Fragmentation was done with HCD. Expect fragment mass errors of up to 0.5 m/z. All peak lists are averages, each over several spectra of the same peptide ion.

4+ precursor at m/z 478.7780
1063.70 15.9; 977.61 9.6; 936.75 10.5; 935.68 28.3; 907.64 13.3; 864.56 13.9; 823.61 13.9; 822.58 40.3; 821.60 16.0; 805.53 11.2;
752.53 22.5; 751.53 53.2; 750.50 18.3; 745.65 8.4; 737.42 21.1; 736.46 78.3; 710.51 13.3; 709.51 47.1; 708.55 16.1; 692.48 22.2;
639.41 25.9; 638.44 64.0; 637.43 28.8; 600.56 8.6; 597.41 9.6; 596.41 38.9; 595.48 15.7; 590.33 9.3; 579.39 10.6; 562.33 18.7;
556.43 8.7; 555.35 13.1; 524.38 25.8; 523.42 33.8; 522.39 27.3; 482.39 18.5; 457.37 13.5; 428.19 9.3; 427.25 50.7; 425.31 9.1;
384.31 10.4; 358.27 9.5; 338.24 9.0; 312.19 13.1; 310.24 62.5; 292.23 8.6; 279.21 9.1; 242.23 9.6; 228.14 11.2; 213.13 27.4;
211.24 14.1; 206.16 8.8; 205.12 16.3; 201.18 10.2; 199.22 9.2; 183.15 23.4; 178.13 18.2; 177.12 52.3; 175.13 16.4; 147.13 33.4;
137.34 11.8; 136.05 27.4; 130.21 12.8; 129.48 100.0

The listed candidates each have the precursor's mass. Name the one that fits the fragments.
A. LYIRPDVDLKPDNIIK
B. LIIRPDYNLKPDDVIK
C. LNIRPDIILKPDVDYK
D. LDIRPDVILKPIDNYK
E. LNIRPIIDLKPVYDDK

LNIRPDIILKPDVDYK, choice C. Ion types: b and y; matched: 3 for A, 6 for B, 17 for C, 7 for D and 13 for E.

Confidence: 99%
Peak labels: 147.13 y1; 310.24 y2; 425.31 y3; 524.38 y4; 639.41 y5; 736.46 y6; 864.56 y7; 977.61 y8; 708.55 y12 2+; 228.14 b2; 709.51 b6; 822.58 b7; 935.68 b8; 637.43 b11 2+; 130.21 y1-NH3; 292.23 y2-H2O; 211.24 b2-NH3; 692.48 b6-NH3; 805.53 b7-NH3; 136.05 immonium Y; 710.51 b6 isotope; 737.42 y6 isotope; 823.61 b7 isotope; 936.75 b8 isotope